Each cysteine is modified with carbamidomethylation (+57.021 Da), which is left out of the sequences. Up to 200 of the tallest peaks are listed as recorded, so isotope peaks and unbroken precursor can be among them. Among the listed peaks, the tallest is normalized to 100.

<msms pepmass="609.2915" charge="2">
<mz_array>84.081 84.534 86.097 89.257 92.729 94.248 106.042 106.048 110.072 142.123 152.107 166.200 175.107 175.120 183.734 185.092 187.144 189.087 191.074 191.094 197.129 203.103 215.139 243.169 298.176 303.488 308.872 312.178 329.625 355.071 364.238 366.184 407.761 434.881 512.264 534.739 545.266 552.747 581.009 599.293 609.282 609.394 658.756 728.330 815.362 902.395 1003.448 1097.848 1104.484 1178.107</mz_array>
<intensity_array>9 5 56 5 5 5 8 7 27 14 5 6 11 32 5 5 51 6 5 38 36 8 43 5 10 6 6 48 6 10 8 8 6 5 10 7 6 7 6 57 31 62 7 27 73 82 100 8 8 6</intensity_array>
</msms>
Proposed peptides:
* LTTSSESAEHR | 99%
Monoisotopic mass: 1216.5684 Da; Taxon: Streptomyces rimosus; Residues whose order the peaks leave open: A8-E9
Fragment ions:
m/z 175.120: y1
m/z 312.178: y2
m/z 512.264: y4
m/z 599.293: y5
m/z 728.330: y6
m/z 815.362: y7
m/z 902.395: y8
m/z 1003.448: y9
m/z 1104.484: y10
m/z 552.747: y10^2+
m/z 215.139: b2
m/z 197.129: b2-H2O
m/z 298.176: b3-H2O
m/z 187.144: a2
m/z 175.107: TT-CO internal
m/z 185.092: TT-H2O internal
m/z 189.087: TS internal
m/z 203.103: TT internal
m/z 86.097: Imm-L/I
m/z 110.072: Imm-H

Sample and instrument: Organism of origin: Streptomyces rimosus subsp. rimosus. Sample conditions: material: cells. Enzyme used for proteolysis: trypsin. MS instrument: Q Exactive HF. The peak lists were processed by MaxQuant, which moves fragments of known charge to their 1+ m/z.